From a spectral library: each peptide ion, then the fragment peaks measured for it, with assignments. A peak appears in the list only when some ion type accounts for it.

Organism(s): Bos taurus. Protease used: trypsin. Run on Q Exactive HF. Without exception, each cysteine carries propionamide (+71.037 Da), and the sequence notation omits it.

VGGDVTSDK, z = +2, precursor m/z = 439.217
72.081	100	V immonium
74.061	5	T immonium
84.081	16	K-NH3 immonium
88.040	12	D immonium
129.102	26	a2
130.086	8	y1-NH3
147.113	24	y1
157.097	11	b2
329.144	3	b4
349.172	3	y3
430.211	5	prec-H2O^2+
450.218	5	y4
549.290	3	y5
721.336	6	y7
778.352	16	y8
Estimated confidence: secure

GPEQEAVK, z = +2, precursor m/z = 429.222
70.066	100	P immonium
72.081	92	V immonium
84.045	27	E-H2O immonium
84.081	54	K-NH3 immonium
101.071	20	Q immonium
102.055	24	E immonium
127.086	90	a2
129.102	66	y1-H2O
130.086	37	y1-NH3
147.112	67	y1
155.081	70	b2
171.112	10	int AV
201.088	8	int EA
256.130	10	a3
284.125	10	b3
400.712	39	y7^2+
420.219	13	prec-H2O^2+
446.257	11	y4
574.319	25	y5
685.349	14	y6-H2O
703.361	18	y6
Estimated confidence: probable